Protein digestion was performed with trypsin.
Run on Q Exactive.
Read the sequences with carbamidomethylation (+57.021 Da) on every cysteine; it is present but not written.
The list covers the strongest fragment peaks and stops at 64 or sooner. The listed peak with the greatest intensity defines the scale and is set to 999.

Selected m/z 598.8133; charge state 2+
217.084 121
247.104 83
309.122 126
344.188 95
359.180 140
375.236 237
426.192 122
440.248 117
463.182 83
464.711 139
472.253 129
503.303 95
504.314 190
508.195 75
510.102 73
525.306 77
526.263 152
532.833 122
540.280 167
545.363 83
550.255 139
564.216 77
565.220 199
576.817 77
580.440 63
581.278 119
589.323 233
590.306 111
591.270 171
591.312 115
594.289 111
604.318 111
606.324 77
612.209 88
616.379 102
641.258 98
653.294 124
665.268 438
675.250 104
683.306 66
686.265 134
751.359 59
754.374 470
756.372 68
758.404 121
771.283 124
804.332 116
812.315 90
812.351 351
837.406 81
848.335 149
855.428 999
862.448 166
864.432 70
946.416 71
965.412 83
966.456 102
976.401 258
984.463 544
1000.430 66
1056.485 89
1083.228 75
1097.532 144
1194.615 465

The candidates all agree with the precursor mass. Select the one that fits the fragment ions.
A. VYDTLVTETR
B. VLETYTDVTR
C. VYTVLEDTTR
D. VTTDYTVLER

It's B: VLETYTDVTR. b and y ions matched to peaks: 1 for A, 7 for B, 1 for C and 1 for D.

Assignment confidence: 99%
Peak assignments: 375.24 y3 | 591.31 y5 | 754.37 y6 | 855.43 y7 | 984.46 y8 | 1097.53 y9 | 606.32 b5 | 472.25 y4-H2O | 837.41 y7-H2O | 966.46 y8-H2O | 540.28 y9-H2O++ | 590.31 prec-NH3++